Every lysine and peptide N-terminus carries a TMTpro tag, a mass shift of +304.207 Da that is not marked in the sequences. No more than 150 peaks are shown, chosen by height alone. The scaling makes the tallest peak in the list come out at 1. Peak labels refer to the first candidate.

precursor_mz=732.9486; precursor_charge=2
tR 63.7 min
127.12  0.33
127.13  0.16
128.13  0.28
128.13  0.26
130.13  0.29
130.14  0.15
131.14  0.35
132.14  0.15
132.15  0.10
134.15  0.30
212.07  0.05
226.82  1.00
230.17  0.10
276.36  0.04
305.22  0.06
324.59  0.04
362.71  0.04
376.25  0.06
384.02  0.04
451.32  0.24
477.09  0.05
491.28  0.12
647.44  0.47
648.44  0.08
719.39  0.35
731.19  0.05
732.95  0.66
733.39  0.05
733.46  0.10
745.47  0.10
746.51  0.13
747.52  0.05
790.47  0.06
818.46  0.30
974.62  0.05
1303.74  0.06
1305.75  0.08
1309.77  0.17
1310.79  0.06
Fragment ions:
127.12 tag reporter
127.13 tag reporter
128.13 tag reporter
128.13 tag reporter
130.13 tag reporter
130.14 tag reporter
131.14 tag reporter
132.14 tag reporter
132.15 tag reporter
134.15 tag reporter
305.22 cleaved tag
376.25 b1
451.32 y1
491.28 b2
647.44 y3
648.44 y3 13C
719.39 b4
732.95 prec^2
746.51 y4
747.52 y4 13C
790.47 a5
818.46 b5
974.62 y6
Best candidate: ADLN[Deamidated]VPVK 98%
Mods: deamidation on N4
Calculated mass: 1463.8845 Da
Precursor error: -1.2 ppm
Cleavages seen: 5 of 7
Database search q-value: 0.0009
Measured neutral mass: 1463.883 Da
Order taken from the database: L3-N4, P6-V7

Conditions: enzyme=trypsin. Instrument = Orbitrap Fusion Lumos.